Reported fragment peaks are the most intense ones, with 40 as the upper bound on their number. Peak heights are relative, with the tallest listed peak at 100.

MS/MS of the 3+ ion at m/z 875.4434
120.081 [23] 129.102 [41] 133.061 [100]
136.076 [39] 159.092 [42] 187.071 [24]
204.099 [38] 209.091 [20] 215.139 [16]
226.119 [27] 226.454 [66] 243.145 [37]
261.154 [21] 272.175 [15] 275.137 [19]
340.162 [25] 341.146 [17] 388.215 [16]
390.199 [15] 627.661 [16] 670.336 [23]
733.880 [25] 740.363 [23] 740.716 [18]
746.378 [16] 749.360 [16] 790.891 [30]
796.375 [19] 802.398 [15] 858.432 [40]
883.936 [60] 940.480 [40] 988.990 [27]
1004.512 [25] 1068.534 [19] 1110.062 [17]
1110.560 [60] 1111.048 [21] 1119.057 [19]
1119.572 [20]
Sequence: NKPGVYTKVCNYVNWIQQTIAAN
Match confidence: high, 99%
PTMs: none; Theoretical neutral mass: 2623.3217 Da; Share of listed intensity explained: 57%; Bond coverage: 11 of 22; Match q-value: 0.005; Measured neutral mass: 2623.308 Da; Order not fixed by the main ion series: N1-K2, P3-V13
Annotated peaks:
- 133.06: y1
- 136.08: imm Y
- 159.09: imm W
- 187.07: y2-NH3
- 204.10: y2
- 215.14: int(TI)
- 226.12: b2-NH3
- 243.15: b2
- 275.14: y3
- 388.22: y4
- 733.88: b13(2+)
- 790.89: b14(2+)
- 883.94: b15(2+)
- 940.48: b16(2+)
- 1004.51: b17(2+)
- 1068.53: b18(2+)
- 1110.06: b19-H2O(2+)
- 1110.56: b19-NH3(2+)
- 1119.06: b19(2+)

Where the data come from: Sample conditions: organism: Mycobacterium smegmatis; material: cell lysate immunoprecipitate; treatment: anti-FLAG pull-down; time: 12 h growth. Enzyme used for proteolysis: trypsin. The instrument in this experiment was orbitrap; ions were fragmented by HCD.